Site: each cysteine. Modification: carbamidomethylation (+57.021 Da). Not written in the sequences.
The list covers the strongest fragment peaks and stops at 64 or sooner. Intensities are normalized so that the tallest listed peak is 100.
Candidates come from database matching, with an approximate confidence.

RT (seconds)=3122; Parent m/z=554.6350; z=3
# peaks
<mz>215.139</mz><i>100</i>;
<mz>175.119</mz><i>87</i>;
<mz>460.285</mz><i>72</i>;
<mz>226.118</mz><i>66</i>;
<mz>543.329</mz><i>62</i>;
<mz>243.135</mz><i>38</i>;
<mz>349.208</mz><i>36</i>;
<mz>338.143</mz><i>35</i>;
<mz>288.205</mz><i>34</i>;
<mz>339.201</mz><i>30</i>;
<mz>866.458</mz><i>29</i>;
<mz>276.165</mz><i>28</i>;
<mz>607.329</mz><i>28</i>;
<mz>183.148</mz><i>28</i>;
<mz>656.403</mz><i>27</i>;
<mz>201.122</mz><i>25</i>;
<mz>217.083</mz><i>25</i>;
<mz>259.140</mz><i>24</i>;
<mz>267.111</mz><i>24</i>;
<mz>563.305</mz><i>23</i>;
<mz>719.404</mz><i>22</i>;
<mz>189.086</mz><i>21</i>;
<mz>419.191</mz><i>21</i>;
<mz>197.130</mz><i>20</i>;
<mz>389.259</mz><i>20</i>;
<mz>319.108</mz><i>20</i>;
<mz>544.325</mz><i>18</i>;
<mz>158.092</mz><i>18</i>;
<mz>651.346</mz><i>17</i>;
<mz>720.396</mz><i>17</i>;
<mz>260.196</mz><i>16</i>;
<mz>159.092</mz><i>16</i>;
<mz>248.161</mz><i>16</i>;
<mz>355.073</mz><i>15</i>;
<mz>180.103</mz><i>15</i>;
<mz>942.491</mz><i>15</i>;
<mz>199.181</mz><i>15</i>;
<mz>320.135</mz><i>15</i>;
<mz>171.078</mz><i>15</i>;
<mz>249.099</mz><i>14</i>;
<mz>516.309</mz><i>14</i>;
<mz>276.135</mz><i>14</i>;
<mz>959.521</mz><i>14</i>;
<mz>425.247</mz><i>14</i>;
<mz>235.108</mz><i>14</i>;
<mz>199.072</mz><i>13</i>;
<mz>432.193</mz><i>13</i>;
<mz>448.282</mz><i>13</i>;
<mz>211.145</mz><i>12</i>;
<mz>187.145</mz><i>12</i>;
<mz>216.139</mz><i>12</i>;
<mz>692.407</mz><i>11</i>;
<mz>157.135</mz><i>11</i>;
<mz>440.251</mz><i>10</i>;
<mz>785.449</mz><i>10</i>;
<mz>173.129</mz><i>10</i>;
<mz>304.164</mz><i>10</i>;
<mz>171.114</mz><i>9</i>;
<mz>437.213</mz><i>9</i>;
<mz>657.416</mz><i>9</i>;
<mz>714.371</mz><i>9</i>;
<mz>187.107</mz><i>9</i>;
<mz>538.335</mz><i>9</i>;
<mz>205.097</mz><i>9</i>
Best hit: KAPQLTSSELM[+15.9949]AITR
Certainty: 0.99
PTMs: oxidation on M11
Intensity explained: 28%
From protein: Alpha-fetoprotein (AFP, P02771)
Order taken from the database: K1-Q4, T6-E9, A12-I13
Identified fragments: 158.092: y1-NH3, 175.119: y1, 259.140: y2-NH3, 276.165: y2, 304.164: y5 2+, 339.201: PQL internal, 425.247: b4, 440.251: PQLT internal, 460.285: y4, 538.335: b5, 607.329: y5, 656.403: y6-CH4SO, 720.396: y6, 785.449: y7-CH4SO, 942.491: b9

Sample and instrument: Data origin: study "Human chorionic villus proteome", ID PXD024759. Source species: Homo sapiens. Sample details: material: chorionic villus. Proteins were digested with trypsin. Mass spectrometer used: Q Exactive.